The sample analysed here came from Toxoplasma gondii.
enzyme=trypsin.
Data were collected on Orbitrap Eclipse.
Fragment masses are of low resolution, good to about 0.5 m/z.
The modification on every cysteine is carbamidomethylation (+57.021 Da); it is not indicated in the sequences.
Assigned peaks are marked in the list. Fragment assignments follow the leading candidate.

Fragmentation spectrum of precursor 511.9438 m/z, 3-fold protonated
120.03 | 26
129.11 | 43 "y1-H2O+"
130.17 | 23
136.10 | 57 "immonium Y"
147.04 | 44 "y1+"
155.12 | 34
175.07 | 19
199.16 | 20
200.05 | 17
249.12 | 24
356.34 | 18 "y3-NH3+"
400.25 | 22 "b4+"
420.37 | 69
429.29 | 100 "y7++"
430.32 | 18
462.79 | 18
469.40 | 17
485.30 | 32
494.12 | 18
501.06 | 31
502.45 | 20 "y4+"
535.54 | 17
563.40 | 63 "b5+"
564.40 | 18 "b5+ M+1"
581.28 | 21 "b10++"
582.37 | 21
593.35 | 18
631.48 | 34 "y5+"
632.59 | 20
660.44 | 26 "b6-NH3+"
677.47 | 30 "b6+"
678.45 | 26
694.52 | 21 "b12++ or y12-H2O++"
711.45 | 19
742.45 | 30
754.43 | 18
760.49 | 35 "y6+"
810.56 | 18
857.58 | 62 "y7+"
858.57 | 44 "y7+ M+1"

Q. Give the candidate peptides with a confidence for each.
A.
1. KLASYNPEEELIK | 99%

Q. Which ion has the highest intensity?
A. The peak at m/z 429.29 belongs to y7++, i.e. the last 7 residues (PEEELIK), charge 2+.

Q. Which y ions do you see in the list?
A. y1, y4, y5, y6 and y7.

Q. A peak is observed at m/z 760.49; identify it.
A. Peak at m/z 760.49, assigned y6+: the last 6 residues (EEELIK), charge 1+.

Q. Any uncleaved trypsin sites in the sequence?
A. 1; cleavage was missed after K1.